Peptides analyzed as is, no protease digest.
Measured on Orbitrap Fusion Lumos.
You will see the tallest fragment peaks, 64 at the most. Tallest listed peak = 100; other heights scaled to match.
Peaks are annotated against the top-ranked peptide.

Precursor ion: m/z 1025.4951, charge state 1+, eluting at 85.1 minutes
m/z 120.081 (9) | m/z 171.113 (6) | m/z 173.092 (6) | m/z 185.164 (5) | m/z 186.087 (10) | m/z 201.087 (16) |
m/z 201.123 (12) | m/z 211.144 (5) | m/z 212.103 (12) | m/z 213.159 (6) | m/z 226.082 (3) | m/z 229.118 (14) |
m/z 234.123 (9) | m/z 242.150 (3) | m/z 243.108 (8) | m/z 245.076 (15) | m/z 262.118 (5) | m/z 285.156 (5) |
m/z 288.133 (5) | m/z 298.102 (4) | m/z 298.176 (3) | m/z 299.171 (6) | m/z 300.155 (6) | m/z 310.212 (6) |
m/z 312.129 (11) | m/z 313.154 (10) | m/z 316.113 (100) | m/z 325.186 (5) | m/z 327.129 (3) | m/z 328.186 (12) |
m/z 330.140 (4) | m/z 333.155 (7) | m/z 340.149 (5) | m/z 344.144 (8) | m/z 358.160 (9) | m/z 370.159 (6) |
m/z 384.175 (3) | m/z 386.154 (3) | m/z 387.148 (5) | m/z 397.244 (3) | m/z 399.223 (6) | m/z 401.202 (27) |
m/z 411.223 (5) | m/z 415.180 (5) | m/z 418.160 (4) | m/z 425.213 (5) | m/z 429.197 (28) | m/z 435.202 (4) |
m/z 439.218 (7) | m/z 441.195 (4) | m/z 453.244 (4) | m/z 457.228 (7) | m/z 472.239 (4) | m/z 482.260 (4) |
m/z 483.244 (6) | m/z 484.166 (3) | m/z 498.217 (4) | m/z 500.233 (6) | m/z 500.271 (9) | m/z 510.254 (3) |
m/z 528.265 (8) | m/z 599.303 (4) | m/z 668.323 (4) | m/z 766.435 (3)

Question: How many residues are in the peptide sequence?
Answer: 9 residues in total.

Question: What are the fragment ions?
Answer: 313.154 y2 | 201.087 b2 | 316.113 b3 | 429.197 b4 | 528.265 b5 | 599.303 b6 | 510.254 b5-H2O | 173.092 a2 | 401.202 a4 | 500.271 a5 | 285.156 int(VAN) | 328.186 int(DLV) | 333.155 int(ANF) | 340.149 int(EDL-H2O) | 358.160 int(EDL) | 399.223 int(DLVA) | 457.228 int(EDLV) | 120.081 imm. F

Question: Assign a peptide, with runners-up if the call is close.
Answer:
#1 AEDLVANFF	0.99

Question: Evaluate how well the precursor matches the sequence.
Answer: Taking 1025.4938 as the calculated m/z, the error equals +1.2 ppm.

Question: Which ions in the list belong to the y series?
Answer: y2.

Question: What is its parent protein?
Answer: Proteasome activator complex subunit 3 (PSME3, P61289), residues 26 to 34.